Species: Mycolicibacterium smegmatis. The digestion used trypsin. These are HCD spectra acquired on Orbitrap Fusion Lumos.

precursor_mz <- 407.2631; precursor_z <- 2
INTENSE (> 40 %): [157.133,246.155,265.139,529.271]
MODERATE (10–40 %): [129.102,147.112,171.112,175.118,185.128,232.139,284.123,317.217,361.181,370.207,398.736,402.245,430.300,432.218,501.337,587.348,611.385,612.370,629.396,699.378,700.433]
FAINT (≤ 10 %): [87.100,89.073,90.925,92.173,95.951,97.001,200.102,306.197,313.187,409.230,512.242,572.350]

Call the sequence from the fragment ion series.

The precursor ion at m/z 407.2631 carries charge 2+, so its neutral mass is 812.512 Da.

From a start of water plus a proton (19.018), the y ions read from the C-terminal end:
y1 147.112: +128.094 = K
y3 317.217: +170.105 = a gap that may be A + V, or G + L/I (this step gives no order)
y4 430.300: +113.083 = L/I
y5 501.337: +71.037 = A
y6 629.396: +128.059 = Q
y7 700.433: +71.037 = A
Going from the last y ion to the whole peptide (MH+): 113.09 = L/I

Here is the b series, read from the N-terminus and starting from a proton (1.007):
b2 185.128: +184.121 = a gap that may be A + L/I (this step gives no order)
b3 313.187: +128.059 = Q

The steps fix LAQAL[170.105 Da]K, where a mass stands for residues that they leave open. Mass does not tell L from I, so L stands for either.

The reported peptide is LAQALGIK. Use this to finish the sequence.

Gap 170.105 -> GI (170.106)
Total: 812.512 Da calculated, 812.512 Da from the precursor.

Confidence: 0.99
Annotated peaks:
mz,ion
147.112,y1+ +K
317.217,y3+ +GI
430.300,y4+ +L
501.337,y5+ +A
629.396,y6+ +Q
700.433,y7+ +A
185.128,b2+ +LA
313.187,b3+ +Q
129.102,y1-H2O+
612.370,y6-NH3+
157.133,a2+
370.207,internal QALG